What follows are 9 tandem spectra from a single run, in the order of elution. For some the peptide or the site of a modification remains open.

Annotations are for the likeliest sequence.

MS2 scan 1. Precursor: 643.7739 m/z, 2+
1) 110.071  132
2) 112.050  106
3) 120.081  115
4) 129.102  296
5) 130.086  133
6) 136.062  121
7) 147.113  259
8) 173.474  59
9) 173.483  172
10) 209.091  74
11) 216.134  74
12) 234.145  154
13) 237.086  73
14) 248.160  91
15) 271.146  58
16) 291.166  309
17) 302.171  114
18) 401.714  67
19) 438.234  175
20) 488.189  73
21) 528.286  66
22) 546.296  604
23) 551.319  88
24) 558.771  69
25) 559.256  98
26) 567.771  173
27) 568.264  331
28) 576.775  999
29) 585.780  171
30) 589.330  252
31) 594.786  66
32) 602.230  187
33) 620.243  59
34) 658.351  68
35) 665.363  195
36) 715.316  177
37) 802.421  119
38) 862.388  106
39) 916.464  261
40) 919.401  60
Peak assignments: 147.113: y1, 234.145: y2, 291.166: y3, 438.234: y4, 551.319: y5, 665.363: y6, 802.421: y7, 401.714: y7++, 916.464: y8, 129.102: y1-H2O, 130.086: y1-NH3, 216.134: y2-H2O, 110.071: immonium H, 120.081: immonium F
Ranking:
- MGT[Phospho]NHNLFGSK picked at isotope +1 | 99%
Mods: phosphorylation on T3 | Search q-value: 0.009 | Neutral mass: 1285.533 Da (M+1 peak)

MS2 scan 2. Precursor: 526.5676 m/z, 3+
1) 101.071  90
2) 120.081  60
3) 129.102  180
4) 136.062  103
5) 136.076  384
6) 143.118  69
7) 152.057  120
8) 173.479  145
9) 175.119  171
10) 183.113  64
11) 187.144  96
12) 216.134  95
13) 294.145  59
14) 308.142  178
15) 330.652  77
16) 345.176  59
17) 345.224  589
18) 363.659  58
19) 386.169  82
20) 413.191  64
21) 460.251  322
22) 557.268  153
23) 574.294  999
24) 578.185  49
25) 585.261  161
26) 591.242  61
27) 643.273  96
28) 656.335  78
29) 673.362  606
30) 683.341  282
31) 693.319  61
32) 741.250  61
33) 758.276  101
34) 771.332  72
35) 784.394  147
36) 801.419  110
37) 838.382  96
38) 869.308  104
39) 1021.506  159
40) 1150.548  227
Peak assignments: 175.119: y1, 345.224: y3, 460.251: y4, 574.294: y5, 673.362: y6, 801.419: y7, 1021.506: y9, 1150.548: y10, 557.268: y5-NH3, 656.335: y6-NH3, 784.394: y7-NH3, 386.169: internal VNDG, 101.071: immonium Q, 136.076: immonium Y
Ranking:
- MS[Phospho]KEGYQVNDGIR picked at isotope +1 | 99%
Mods: phosphorylation on S2 | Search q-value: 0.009 | Neutral mass: 1576.681 Da (M+1 peak)

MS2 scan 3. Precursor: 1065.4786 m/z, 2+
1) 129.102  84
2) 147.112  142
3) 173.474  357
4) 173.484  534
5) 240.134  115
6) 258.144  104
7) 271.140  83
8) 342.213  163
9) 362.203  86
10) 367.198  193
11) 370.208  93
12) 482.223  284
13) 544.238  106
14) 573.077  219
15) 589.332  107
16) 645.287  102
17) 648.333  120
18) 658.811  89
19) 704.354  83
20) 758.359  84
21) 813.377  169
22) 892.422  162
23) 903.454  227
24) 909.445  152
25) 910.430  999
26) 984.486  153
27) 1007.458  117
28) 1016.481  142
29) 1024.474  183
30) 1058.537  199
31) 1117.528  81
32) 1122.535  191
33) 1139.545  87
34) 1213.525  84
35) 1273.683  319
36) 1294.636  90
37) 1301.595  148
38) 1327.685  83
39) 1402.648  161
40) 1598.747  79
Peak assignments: 147.112: y1, 367.198: y3, 482.223: y4, 645.287: y5, 813.377: y7, 910.430: y8, 1024.474: y9, 271.140: b4, 370.208: b5, 129.102: y1-H2O, 1301.595: y12-H2O, 1402.648: y13-H3PO4, 758.359: y14-H3PO4++, 1122.535: b12-H3PO4, 342.213: a5, 1016.481: p-H3PO4++, 544.238: internal PPAYN[Deamidated]
Ranking:
- AAAGVM[Oxidation]IT[Phospho]ASHNPPAYN[Deamidated]GYK | 90%
Mods: oxidation on M6, phosphorylation on T8 and deamidation on N17 | Neutral mass: 2128.943 Da

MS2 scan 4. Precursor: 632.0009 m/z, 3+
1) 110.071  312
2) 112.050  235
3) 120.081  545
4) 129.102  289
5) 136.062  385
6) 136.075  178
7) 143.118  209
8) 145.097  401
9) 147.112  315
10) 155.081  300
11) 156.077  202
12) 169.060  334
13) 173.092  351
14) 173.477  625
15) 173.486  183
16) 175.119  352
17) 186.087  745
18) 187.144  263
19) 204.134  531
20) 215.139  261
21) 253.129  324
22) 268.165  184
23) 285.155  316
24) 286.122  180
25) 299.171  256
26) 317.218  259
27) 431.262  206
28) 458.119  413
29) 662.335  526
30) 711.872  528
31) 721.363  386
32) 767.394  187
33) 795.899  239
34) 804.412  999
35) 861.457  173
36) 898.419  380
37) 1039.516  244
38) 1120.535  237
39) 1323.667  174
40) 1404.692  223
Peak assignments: 147.112: y1, 204.134: y2, 317.218: y3, 431.262: y4, 1039.516: y9, 1323.667: y12, 662.335: y12++, 711.872: y13++, 804.412: y15++, 173.092: b2, 129.102: y1-H2O, 767.394: y14-NH3++, 795.899: y15-NH3++, 155.081: b2-H2O, 268.165: b3-H2O, 145.097: a2, 186.087: internal GQ, 187.144: internal TI-CO, 215.139: internal TI, 285.155: internal GQV, 299.171: internal IGQ, 110.071: immonium H
Ranking:
- ATIGQVGNLDHENINIGK picked at isotope +1 | 99%
Mods: none | Neutral mass: 1892.981 Da (M+1 peak)

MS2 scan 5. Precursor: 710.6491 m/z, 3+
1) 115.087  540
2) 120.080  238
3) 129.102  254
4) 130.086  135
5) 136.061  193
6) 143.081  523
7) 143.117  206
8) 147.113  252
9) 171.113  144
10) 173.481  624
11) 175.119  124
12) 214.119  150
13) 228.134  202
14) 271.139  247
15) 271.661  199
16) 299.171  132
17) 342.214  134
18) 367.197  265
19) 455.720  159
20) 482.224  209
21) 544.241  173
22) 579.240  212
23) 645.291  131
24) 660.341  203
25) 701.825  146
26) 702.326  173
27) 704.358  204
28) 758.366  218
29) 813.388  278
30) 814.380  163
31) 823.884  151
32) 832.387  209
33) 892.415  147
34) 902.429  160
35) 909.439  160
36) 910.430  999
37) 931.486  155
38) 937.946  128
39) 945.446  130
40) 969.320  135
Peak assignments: 147.113: y1, 367.197: y3, 482.224: y4, 645.291: y5, 910.430: y8, 455.720: y8++, 143.081: b2, 214.119: b3, 271.139: b4, 129.102: y1-H2O, 130.086: y1-NH3, 701.825: y13-H3PO4++, 758.366: y14-H3PO4++, 945.446: y18-H3PO4++, 115.087: a2, 228.134: internal AGV, 299.171: internal AAGV, 544.241: internal PPAYN[Deamidated], 702.326: y13-H3PO4++ iso1
Ranking:
- AAAGVM[Oxidation]IT[Phospho]ASHNPPAYN[Deamidated]GYK | 55%
- other | 45%
Neutral mass: 2128.925 Da

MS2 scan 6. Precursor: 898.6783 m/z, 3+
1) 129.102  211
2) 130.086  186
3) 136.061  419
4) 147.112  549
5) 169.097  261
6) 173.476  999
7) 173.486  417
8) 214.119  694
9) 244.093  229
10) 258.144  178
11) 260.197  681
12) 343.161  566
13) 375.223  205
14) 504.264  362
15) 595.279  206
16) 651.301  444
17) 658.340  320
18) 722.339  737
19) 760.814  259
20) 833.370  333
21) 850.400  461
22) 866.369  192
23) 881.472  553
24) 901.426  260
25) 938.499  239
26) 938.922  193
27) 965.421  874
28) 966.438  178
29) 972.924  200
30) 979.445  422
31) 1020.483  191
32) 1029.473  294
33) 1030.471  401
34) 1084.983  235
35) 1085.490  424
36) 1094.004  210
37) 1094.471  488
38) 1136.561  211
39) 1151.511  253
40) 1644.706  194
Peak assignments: 147.112: y1, 260.197: y2, 375.223: y3, 504.264: y4, 651.301: y5, 722.339: y6, 850.400: y7, 965.421: y8, 1094.471: y9, 214.119: b2, 343.161: b3, 866.369: b7, 979.445: b8, 129.102: y1-H2O, 130.086: y1-NH3, 658.340: y6-CH4SO, 833.370: y7-NH3, 901.426: y8-CH4SO, 1030.471: y9-CH4SO, 881.472: b8-H3PO4, 938.499: b9-H3PO4, 244.093: internal NE
Ranking:
- VNELS[Phospho]KDIGS[Phospho]ES[Phospho]TEDQAM[Oxidation]EDIK | 65%
- VNELS[Phospho]KDIGSES[Phospho]T[Phospho]EDQAM[Oxidation]EDIK | 20%
- VNELS[Phospho]KDIGS[Phospho]EST[Phospho]EDQAM[Oxidation]EDIK | 10%
Neutral mass: 2693.013 Da

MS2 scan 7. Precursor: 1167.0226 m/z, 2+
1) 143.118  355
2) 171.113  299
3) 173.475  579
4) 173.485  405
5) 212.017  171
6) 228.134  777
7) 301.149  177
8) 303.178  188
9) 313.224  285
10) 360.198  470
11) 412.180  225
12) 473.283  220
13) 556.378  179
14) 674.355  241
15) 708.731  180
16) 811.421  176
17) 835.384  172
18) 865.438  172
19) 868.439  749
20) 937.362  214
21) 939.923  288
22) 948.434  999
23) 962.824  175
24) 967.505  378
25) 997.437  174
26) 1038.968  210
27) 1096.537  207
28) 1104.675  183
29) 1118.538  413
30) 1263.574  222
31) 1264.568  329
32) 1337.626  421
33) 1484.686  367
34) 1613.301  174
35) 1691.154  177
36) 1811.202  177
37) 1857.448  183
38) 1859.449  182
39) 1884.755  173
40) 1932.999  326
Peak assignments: 303.178: y3, 360.198: y4, 473.283: y5, 674.355: y7, 811.421: y8, 868.439: y9, 967.505: y10, 1096.537: y11, 171.113: b2, 228.134: b3, 143.118: a2, 412.180: internal PEGQ
Ranking:
- AVGLPEGQFGNS[Phospho]EVGHSNIGAGR | 90%
Mods: phosphorylation on S12 | Neutral mass: 2332.031 Da

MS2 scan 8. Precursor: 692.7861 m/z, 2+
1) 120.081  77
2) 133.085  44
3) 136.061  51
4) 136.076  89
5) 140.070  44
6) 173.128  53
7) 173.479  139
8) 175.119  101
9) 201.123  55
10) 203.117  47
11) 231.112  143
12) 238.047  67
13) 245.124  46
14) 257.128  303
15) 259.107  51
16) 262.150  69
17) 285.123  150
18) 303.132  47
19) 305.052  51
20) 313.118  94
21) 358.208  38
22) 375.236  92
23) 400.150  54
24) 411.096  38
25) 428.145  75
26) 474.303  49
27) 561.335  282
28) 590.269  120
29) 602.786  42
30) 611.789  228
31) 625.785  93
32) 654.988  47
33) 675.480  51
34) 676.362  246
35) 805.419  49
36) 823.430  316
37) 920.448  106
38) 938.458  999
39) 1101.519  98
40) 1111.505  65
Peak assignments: 175.119: y1, 262.150: y2, 375.236: y3, 474.303: y4, 561.335: y5, 676.362: y6, 823.430: y7, 938.458: y8, 245.124: y2-NH3, 358.208: y3-NH3, 805.419: y7-H2O, 920.448: y8-H2O, 173.128: internal IS-CO, 201.123: internal IS, 120.081: immonium F, 136.076: immonium Y
Ranking:
- MAY[Phospho]DFDSVISR picked at isotope +1 | 99%
Mods: phosphorylation on Y3 | Neutral mass: 1383.558 Da (M+1 peak)

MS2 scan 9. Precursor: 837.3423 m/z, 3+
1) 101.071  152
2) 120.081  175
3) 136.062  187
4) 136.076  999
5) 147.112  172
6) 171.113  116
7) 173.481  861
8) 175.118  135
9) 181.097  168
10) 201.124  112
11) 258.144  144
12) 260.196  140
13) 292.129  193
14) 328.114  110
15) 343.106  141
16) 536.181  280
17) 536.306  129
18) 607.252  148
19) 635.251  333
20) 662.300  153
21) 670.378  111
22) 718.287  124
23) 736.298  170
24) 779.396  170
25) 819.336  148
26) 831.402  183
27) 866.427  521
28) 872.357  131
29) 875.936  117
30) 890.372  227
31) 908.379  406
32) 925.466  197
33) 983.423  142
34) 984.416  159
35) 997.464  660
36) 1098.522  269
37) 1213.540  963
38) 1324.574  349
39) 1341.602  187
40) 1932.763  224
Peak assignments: 147.112: y1, 260.196: y2, 536.306: y4, 779.396: y6, 866.427: y7, 997.464: y8, 1098.522: y9, 1213.540: y10, 1341.602: y11, 1324.574: y11-NH3, 662.300: y11-H2O++, 536.181: b5-H2O, 635.251: b6-H2O, 736.298: b7-H3PO4, 908.379: b9-H3PO4, 292.129: internal YQ, 101.071: immonium Q, 120.081: immonium F, 136.076: immonium Y
Ranking:
- DSFGM[Oxidation]VT[Phospho]TAYQN[Deamidated]TMSNEEFLK | 90%
Mods: oxidation on M5, phosphorylation on T7 and deamidation on N12 | Neutral mass: 2509.005 Da

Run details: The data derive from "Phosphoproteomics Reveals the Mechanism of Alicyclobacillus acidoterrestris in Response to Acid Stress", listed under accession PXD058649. Sample organism: Alicyclobacillus acidoterrestris. Sample conditions: material: cells; medium: AAM medium. Proteolytic enzyme: trypsin. MS/MS on Q Exactive HF, fragmentation by HCD.